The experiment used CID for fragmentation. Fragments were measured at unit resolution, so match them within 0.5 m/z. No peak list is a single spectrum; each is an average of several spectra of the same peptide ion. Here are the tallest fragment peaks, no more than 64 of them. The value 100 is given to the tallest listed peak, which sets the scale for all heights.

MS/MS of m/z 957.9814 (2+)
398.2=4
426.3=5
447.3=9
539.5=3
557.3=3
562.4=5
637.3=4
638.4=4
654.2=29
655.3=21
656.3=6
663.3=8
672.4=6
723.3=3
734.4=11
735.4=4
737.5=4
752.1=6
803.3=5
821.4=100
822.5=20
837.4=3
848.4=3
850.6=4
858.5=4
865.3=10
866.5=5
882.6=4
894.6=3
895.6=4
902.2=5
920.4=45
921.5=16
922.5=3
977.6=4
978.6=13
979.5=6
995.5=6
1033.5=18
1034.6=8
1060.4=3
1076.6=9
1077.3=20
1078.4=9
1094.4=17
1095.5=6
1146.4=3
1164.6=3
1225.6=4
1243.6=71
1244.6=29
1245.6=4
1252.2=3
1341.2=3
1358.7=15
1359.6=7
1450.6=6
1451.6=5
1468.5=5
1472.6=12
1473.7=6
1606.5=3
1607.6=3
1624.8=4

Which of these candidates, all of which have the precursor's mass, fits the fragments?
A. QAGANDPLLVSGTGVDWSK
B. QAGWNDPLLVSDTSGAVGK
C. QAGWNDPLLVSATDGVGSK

C fits best. Matching b and y ions: 7 for A, 14 for B and 20 for C.

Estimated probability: 99%
Peaks accounted for: 821.4 = y9, 1243.6 = y13, 920.4 = y10, 1244.6 = y13 isotope, 654.2 = b6-18, 822.5 = y9 isotope, 1033.5 = y11, 1094.4 = b10, 921.5 = y10 isotope, 1358.7 = y14, 978.6 = b9-17, 1472.6 = y15, 734.4 = y8, 865.3 = b8-17, 447.3 = y5, 1076.6 = b10-18, 663.3 = y7, 1034.6 = y11 isotope, 1359.6 = y14 isotope, 1473.7 = y15 isotope, 672.4 = b6, 1095.5 = b10 isotope, 995.5 = b9, 979.5 = b9-17 isotope, 1450.6 = b14-18, 803.3 = y9-18, 426.3 = b4-17, 562.4 = y6, 1468.5 = b14, 858.5 = y17^2, 735.4 = y8 isotope, 977.6 = b9-18, 1225.6 = y13-18, 1624.8 = b16, 1164.6 = b11-17, 557.3 = b5